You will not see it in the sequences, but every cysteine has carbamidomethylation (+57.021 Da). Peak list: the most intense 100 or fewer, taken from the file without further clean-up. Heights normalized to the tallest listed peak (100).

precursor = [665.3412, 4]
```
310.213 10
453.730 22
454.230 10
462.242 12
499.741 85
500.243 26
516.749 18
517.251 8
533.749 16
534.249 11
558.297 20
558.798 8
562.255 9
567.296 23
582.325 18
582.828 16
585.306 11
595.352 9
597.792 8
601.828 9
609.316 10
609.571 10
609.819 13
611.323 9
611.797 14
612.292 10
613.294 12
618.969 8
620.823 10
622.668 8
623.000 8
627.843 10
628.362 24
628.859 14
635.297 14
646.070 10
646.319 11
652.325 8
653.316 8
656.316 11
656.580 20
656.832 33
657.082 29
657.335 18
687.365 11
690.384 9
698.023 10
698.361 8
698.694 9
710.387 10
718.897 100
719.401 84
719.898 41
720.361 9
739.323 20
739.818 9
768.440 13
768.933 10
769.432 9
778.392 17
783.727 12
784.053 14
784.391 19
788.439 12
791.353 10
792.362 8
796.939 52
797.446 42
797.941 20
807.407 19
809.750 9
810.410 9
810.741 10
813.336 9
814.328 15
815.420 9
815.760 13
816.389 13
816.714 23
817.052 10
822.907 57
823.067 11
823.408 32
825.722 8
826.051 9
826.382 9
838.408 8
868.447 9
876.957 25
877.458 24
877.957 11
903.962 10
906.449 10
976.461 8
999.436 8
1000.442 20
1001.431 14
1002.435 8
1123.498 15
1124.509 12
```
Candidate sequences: {"LPVPCPNQCGVGTVAREDLPTHLK": "fairly confident, 90%"}
PTMs: only the fixed ones | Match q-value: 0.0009 | Protein: TNF receptor-associated factor 4 (Traf4, Q61382) | Position in protein: 217-240 | Organism: Mus musculus | Measured neutral mass: 2657.336 Da | Order not shown by the fragments: L1-V3, P4-C5, P6-N7, T13-L19, P20-K24
Interpreted peaks: b3 at 310.213; b5 at 567.296; y5 at 595.352; y12^2 at 690.384; y19^3 at 698.023; y19^3+i at 698.361; y19^3+2i at 698.694; y13-NH3^2 at 710.387; y13^2 at 718.897; y13^2+i at 719.401; y13^2+2i at 719.898; y14^2 at 768.440; b7 at 778.392; y21^3 at 783.727; y15-NH3^2 at 788.439; y15^2 at 796.939; y15^2+i at 797.446; y15^2+2i at 797.941; y16-NH3^2 at 868.447; y16^2 at 876.957; y16^2+i at 877.458; y16^2+2i at 877.957; b8 at 906.449; b10 at 1123.498; b10+i at 1124.509

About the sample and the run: The analysed material came from Mus musculus. Experimental condition: run type: fraction series; strain: C57BL/6; material: cerebellum; extract: synaptosome fraction; treatment: DSSO cross-linking; fraction: SCX fraction 17. Digestion protease: trypsin. Measured on LTQ Orbitrap Elite (CID).